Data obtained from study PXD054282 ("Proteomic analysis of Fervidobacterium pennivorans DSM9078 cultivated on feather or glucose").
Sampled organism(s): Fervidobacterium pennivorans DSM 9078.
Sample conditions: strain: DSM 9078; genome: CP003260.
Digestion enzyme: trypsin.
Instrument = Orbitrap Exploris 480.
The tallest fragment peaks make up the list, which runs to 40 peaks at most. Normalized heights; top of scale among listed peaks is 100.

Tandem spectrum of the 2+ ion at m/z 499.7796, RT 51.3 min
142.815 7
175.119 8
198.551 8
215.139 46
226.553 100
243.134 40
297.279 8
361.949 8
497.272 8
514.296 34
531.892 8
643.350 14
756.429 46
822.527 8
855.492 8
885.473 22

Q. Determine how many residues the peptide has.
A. 8 residues long.

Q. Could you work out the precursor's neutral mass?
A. Result 997.545 Da; calc: (m/z − 1.00728) × 2.

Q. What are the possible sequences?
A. IEIEPLER (confident, 99%)

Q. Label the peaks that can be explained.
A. y1 = 175.119; y4 = 514.296; y5 = 643.350; y6 = 756.429; y7 = 885.473; b2 = 243.134; y4-NH3 = 497.272; a2 = 215.139